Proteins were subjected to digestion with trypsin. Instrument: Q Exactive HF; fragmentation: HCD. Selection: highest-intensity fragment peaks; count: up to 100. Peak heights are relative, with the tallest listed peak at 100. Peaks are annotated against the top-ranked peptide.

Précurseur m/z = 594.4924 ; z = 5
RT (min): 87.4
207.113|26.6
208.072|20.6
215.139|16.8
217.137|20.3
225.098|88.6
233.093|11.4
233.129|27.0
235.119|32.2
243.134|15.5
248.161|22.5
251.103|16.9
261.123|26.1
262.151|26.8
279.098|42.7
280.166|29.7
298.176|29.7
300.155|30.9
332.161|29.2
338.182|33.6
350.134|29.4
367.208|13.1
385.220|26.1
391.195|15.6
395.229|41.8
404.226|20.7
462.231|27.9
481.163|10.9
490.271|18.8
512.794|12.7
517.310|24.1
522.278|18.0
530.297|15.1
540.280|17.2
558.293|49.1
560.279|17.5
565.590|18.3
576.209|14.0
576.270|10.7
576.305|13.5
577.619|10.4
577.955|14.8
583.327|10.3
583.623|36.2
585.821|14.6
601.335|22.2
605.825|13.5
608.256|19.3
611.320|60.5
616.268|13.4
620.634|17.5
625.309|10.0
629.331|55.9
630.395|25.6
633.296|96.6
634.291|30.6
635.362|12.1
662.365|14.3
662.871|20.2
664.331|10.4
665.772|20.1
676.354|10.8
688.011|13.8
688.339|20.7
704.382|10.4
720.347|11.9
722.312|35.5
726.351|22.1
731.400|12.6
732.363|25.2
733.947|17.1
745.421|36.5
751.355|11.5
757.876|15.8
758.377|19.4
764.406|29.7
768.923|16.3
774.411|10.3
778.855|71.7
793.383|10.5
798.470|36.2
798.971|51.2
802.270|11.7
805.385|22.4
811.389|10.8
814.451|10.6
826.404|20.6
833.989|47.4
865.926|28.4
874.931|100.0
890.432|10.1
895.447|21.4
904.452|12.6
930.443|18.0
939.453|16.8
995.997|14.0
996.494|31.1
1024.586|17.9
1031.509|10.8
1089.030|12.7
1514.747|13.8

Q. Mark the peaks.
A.
m/z 248.16: y2 +TK
m/z 385.22: y3 +H
m/z 522.28: y4 +H
m/z 635.36: y5 +I
m/z 764.41: y6 +E
m/z 895.45: y7 +M
m/z 996.49: y8 +T
m/z 1514.75: y12
m/z 757.88: y12++
m/z 826.40: y13++ +H
m/z 874.93: y14++ +P
m/z 583.62: y14+++
m/z 939.45: y15++ +E
m/z 996.00: y16++ +L
m/z 664.33: y16+++
m/z 1031.51: y17++ +A
m/z 688.01: y17+++
m/z 1089.03: y18++ +D
m/z 726.35: y18+++
m/z 298.18: b3 +PSL
m/z 395.23: b4 +P
m/z 558.29: b5 +Y
m/z 629.33: b6 +A
m/z 367.21: y3-H2O
m/z 865.93: y14-H2O++
m/z 930.44: y15-H2O++
m/z 280.17: b3-H2O
m/z 540.28: b5-H2O
m/z 611.32: b6-H2O
m/z 530.30: a5
m/z 601.34: a6
m/z 300.16: int. DAL
m/z 332.16: int. PYA
m/z 350.13: int. AYD
m/z 391.20: int. FDK
m/z 625.31: int. PHFDK
m/z 688.34: y17+++ isotope
m/z 758.38: y12++ isotope

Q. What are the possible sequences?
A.
1) PSLPYAYDALEPHFDKQTMEIHHTK (very strong)

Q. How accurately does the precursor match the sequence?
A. Against the calculated m/z of 594.4918, the error is +1.0 ppm.

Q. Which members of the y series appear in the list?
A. y2, y3, y4, y5, y6, y7, y8, y12, y13, y14, y15, y16, y17 and y18.

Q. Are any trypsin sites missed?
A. Missed cleavages: 1; C-terminal to K16.

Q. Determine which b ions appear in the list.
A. b3, b4, b5 and b6.